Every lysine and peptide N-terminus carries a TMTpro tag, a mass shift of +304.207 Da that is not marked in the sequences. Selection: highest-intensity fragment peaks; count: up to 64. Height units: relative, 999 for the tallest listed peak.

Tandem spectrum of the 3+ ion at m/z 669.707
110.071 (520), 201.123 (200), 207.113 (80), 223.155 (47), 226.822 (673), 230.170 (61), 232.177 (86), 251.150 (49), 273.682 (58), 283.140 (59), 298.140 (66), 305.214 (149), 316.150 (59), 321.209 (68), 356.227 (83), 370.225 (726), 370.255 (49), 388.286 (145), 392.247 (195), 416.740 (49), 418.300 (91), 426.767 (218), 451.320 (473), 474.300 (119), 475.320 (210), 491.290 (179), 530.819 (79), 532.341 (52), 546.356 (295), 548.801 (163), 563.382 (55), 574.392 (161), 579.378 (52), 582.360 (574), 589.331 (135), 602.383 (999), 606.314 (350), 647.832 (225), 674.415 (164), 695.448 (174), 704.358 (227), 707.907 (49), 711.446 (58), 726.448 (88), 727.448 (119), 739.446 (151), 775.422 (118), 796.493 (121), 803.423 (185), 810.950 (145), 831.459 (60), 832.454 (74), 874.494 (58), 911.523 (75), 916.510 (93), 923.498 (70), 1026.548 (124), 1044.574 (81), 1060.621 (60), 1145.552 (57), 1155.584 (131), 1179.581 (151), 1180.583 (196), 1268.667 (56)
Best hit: SPLHLEDDTIMK
P(correct): 99%
Calculated monoisotopic mass: 2006.1004 Da
Species: Bdellovibrio bacteriovorus
Fragment ions: 451.320 y1 | 582.360 y2 | 695.448 y3 | 796.493 y4 | 911.523 y5 | 1026.548 y6 | 1155.584 y7 | 1268.667 y8 | 392.247 b1 | 602.383 b3 | 739.446 b4 | 370.225 b4 2+ | 426.767 b5 2+ | 491.290 b6 2+ | 548.801 b7 2+ | 606.314 b8 2+ | 647.832 b9-H2O 2+ | 574.392 a3 | 711.446 a4 | 223.155 int LH-CO | 251.150 int LH | 110.071 H immonium | 305.214 cleaved tag

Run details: Material from Bdellovibrio bacteriovorus HD100 was analysed. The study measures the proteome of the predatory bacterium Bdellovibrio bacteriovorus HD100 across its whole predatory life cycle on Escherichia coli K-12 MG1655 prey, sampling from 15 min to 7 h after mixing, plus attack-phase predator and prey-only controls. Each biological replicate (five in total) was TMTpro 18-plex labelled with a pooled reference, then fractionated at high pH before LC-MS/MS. Sample conditions: strain: HD100 and K-12 MG1655; material: cell pellet; genotype: wild type; medium: Ca/HEPES buffer. Proteins were subjected to digestion with trypsin. Instrument = Orbitrap Fusion Lumos.